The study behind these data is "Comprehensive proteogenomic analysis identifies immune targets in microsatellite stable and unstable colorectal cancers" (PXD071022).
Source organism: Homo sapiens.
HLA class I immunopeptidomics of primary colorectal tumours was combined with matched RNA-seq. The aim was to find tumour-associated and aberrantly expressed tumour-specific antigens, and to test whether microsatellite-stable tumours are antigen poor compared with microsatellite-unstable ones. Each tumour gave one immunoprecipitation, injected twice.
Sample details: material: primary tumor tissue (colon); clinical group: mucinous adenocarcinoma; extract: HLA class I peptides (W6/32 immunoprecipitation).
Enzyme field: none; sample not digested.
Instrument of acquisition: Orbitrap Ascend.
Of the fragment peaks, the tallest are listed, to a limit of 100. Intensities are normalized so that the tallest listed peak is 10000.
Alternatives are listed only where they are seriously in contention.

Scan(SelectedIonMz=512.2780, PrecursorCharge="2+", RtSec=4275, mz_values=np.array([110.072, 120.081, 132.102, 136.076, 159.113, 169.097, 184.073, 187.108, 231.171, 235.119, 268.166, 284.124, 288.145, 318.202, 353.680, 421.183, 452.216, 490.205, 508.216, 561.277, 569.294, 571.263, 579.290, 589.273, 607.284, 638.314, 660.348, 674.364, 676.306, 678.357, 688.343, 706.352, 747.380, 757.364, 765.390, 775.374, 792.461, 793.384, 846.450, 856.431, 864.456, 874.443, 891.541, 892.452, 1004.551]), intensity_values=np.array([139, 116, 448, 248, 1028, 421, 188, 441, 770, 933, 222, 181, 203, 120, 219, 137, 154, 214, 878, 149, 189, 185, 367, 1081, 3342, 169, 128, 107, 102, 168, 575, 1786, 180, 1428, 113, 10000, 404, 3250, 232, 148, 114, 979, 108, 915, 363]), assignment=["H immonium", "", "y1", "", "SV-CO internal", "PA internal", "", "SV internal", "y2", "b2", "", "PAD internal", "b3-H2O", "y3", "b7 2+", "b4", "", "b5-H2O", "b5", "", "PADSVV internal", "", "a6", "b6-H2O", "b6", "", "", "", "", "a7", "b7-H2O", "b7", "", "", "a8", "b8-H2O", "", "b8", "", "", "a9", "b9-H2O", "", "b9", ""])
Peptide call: HPADSVVSVL, probability 0.99
Molecular formula: C45H74N12O15; Calculated mass: 1022.5397 Da; Cleavages seen: 7 of 9; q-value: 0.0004; Measured neutral mass: 1022.541 Da